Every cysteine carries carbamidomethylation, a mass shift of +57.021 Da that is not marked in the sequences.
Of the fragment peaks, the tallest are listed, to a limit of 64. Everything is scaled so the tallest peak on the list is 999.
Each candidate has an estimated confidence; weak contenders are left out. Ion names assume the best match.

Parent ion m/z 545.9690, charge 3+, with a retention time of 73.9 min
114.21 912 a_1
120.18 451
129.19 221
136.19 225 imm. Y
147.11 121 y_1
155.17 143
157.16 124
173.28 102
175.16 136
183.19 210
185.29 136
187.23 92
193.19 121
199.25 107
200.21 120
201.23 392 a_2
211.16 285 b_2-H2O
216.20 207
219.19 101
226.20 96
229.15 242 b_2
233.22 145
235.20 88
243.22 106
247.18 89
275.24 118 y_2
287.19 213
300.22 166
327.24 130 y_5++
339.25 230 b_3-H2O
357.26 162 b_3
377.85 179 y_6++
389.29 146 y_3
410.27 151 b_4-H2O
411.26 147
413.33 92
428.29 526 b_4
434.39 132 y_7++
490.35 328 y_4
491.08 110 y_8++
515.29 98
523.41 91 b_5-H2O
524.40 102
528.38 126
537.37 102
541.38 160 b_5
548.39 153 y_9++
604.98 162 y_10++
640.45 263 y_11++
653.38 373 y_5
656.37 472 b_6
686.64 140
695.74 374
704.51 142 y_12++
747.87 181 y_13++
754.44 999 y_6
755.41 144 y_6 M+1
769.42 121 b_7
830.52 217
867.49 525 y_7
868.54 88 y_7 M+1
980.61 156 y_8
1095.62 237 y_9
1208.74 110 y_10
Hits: {"(+42.01)-VSQALDILTYTNKK": "strong, 85%"}
Calculated mass: 1634.8879 Da
Error: -1.7 ppm
Intensity explained: 66%
Bonds covered: 13 of 13
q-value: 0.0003
Order not fixed by the main ion series: none

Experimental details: Taxon: Salmonella phage SPN3US. Sample details: material: cells; medium: M9CA medium with glucose. Protease: trypsin. The data come from Orbitrap Fusion Lumos. Expect fragment mass errors of up to 0.5 m/z.